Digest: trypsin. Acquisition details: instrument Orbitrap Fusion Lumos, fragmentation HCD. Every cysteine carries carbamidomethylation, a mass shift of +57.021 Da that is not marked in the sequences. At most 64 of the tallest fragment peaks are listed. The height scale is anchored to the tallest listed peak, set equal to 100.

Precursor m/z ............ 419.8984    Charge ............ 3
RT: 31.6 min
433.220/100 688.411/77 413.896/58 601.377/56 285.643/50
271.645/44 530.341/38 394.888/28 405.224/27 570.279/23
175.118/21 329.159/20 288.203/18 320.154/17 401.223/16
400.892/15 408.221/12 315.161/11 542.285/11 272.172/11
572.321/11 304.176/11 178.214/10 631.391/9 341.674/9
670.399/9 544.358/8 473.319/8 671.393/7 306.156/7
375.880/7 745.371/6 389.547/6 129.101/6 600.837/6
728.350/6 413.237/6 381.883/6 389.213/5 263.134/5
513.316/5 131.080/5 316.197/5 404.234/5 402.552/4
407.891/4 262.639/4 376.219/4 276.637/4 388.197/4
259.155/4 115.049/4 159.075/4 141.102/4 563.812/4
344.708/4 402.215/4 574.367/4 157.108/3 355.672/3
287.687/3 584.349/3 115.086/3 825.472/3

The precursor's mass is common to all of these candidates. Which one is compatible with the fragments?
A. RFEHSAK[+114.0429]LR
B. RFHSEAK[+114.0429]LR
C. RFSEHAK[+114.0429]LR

RFEHSAK[+114.0429]LR, option A.

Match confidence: 99%
Annotation: int(SA-CO) at 131.080 | y1-H2O at 157.108 | int(SA) at 159.075 | y1 at 175.118 | b4-H2O++ at 276.637 | b4++ at 285.643 | y2 at 288.203 | b2 at 304.176 | b5-H2O++ at 320.154 | b5++ at 329.159 | y5++ at 344.708 | b6-H2O++ at 355.672 | y6-H2O++ at 404.234 | a3 at 405.224 | y6++ at 413.237 | precursor-H2O+++ at 413.896 | b3 at 433.220 | y3-NH3 at 513.316 | y3 at 530.341 | b8++ at 542.285 | b4 at 570.279 | y4-NH3 at 584.349 | y4 at 601.377 | y5-H2O at 670.399 | y5 at 688.411 | b6 at 728.350 | y6 at 825.472